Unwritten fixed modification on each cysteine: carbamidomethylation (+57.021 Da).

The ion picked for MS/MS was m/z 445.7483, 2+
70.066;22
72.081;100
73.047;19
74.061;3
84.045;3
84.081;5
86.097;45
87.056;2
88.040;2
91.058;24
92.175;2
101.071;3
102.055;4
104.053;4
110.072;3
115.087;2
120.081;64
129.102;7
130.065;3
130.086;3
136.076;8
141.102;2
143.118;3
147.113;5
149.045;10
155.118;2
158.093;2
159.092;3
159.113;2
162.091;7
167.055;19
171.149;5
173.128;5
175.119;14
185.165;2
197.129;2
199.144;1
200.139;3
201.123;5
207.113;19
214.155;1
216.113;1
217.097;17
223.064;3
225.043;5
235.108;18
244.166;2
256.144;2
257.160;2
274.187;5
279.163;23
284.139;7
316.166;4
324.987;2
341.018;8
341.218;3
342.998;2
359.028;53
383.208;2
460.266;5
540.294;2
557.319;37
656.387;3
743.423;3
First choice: FSVPWVR (0.99)
Mods: none
Elemental formula: C44H63N11O9
Theoretical neutral mass: 889.4810 Da
Error: +1.1 ppm
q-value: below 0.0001
Source protein: 7,8-dihydroneopterin aldolase (folB, B6EM13)
Protein positions: 87-93
Residues the ladder does not order: none
Annotation:
175.119,y1
274.187,y2
460.266,y3
557.319,y4
279.163,y4(2+)
656.387,y5
743.423,y6
235.108,b2
158.093,y1-NH3
257.160,y2-NH3
540.294,y4-NH3
217.097,b2-H2O
316.166,b3-H2O
207.113,a2
197.129,internal-VP
256.144,internal-PW-CO
284.139,internal-PW
383.208,internal-VPW
70.066,imm(P)
72.081,imm(V)
120.081,imm(F)
159.092,imm(W)

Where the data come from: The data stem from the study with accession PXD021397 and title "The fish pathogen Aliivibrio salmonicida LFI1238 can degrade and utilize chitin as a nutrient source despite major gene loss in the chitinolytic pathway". Organism of origin: Aliivibrio salmonicida LFI1238. Sample conditions: strain: LFI1238; medium: minimal medium with 1% beta-chitin as sole carbon source; time: mid-exponential phase. Proteolytic enzyme: trypsin. These are HCD spectra acquired on Q Exactive.